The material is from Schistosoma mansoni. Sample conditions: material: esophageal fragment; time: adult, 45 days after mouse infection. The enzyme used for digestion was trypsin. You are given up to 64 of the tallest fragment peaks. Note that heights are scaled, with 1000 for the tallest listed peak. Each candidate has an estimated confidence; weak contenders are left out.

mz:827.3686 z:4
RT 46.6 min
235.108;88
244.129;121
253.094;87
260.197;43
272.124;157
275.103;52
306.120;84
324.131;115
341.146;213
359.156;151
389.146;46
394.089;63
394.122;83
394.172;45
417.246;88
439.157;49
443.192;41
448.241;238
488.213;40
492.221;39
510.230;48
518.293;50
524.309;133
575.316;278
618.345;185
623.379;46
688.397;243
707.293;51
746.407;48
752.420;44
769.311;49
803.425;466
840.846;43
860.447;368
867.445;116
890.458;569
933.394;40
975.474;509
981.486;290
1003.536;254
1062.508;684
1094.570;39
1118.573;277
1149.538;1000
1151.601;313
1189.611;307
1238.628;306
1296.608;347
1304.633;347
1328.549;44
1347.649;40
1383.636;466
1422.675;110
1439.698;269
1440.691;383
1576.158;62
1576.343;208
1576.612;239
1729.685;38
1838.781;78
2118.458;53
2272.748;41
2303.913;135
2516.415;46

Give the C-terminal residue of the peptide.
Residue: lysine (K).

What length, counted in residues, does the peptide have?
29 residues in total.

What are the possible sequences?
{"HGESVYNEENRFC(cam)GWHDADLSGQGITEAK": 0.99}

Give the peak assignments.
- 306.120: b3-H2O+
- 324.131: b3+
- 394.172: b7++
- 439.157: HDAD internal
- 448.241: y4+
- 488.213: b12+++
- 492.221: b5-H2O+
- 510.230: b5+
- 618.345: y6+
- 746.407: y7+
- 803.425: y8+
- 890.458: y9+
- 933.394: b15++
- 1003.536: y10+
- 1118.573: y11+
- 1189.611: y12+
- 1304.633: y13+
- 2303.913: b19+

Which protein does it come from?
2,3-bisphosphoglycerate-dependent phosphoglycerate mutase (Smp_096760, G4VJD5), residues 11 to 39.

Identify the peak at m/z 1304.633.
The signal at m/z 1304.633 is annotated y13+: the last 13 residues (DADLSGQGITEAK), charge 1+.